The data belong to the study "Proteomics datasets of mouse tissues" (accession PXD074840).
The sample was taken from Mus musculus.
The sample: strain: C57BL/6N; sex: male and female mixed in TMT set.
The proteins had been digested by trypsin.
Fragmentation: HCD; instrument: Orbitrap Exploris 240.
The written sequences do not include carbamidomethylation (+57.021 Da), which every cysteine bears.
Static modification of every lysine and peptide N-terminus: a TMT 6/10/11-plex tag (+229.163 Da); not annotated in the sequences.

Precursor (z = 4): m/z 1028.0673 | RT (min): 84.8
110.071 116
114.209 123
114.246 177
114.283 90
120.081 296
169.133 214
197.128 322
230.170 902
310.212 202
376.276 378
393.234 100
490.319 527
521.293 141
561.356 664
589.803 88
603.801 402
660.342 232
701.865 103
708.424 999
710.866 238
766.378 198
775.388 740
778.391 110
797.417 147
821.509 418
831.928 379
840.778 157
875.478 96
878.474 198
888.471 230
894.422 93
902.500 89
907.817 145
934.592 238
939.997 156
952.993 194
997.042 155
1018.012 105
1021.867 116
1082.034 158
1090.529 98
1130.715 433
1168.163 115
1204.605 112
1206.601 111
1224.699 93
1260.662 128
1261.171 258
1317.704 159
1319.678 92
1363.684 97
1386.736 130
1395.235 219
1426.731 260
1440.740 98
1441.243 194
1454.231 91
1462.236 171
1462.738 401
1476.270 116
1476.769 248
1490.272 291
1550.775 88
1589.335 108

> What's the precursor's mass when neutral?
M = (m/z − 1.00728) × 4 = 4108.240 Da.

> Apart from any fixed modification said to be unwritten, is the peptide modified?
No, nothing to report.

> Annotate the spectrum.
* 708.424 = y4
* 230.170 = whole tag
* 775.388 = b11^2+
* 561.356 = y3
* 490.319 = y2
* 1130.715 = y8
* 821.509 = y5
* 603.801 = b8^2+
* 831.928 = b12^2+
* 376.276 = y1
* 197.128 = int VP
* 120.081 = F immonium
* 1490.272 = b21^2+
* 1261.171 = b17^2+ iso1
* 934.592 = y6
* 710.866 = b10^2+
* 660.342 = b9^2+
* 888.471 = b13^2+
* 169.133 = int VP-CO
* 310.212 = int PVL
* 766.378 = b11-H2O^2+
* 878.474 = b18^3+
* 1441.243 = b20^2+ iso1
* 952.993 = b14^2+
* 1082.034 = b16^2+
* 840.778 = b17^3+
* 1260.662 = b17^2+
* 1206.601 = b8
* 701.865 = b10-H2O^2+
* 1440.740 = b20^2+
* 1319.678 = b9

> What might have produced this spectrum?
RFEETGQELTELLEEEKLSCVPVLIFANK
Confidence: 99%

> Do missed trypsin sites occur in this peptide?
The peptide has 2, after R1 and K17.

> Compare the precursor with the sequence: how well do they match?
Referenced to the computed m/z of 1028.0666, the error is +0.6 ppm.

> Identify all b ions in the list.
b8, b9, b10, b11, b12, b13, b14, b16, b17, b18, b20 and b21.

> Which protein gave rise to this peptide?
ADP-ribosylation factor-like protein 3 (Arl3, Q9WUL7), residues 99 to 127.